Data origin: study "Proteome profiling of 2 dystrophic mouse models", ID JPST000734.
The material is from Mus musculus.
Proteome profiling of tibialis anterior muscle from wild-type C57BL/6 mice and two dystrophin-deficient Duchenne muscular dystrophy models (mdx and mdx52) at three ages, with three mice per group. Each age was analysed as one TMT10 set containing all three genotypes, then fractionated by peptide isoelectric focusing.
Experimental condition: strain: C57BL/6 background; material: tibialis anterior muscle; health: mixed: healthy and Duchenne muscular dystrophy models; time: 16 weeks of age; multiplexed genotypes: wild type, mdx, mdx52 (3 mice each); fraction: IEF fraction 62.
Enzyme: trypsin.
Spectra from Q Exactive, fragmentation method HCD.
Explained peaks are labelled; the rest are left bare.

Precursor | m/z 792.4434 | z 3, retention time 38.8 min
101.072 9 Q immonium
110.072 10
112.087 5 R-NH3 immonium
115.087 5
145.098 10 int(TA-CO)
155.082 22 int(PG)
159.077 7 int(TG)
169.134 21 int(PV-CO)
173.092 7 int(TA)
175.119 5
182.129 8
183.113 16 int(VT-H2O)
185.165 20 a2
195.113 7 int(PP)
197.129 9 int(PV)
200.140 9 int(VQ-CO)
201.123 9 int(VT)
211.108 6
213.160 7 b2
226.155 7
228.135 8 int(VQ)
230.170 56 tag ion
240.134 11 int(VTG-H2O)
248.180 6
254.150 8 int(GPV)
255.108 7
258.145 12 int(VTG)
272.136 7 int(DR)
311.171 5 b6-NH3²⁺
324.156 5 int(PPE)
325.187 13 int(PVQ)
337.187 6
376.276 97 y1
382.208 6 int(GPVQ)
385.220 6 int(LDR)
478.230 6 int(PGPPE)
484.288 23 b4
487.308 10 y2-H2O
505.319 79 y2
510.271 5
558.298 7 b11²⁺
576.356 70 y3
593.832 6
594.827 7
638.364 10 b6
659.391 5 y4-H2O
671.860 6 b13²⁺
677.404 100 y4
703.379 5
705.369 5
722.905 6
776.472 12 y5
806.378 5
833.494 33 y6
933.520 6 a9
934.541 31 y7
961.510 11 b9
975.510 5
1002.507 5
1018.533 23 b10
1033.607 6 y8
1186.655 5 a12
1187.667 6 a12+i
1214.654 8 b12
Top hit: VLDRPGPPEGPVQVTGVTAEK(tmt)
ID confidence: 0.99
Modified residues: a TMT 6/10/11-plex tag on K21
Calculated monoisotopic mass: 2374.3059 Da
Mass error: +1.0 ppm
Share of listed intensity explained: 89%
Cleavages seen: 15 of 20
Residues whose order the peaks leave open: V1-L2, D3-R4, P5-G6, P7-E9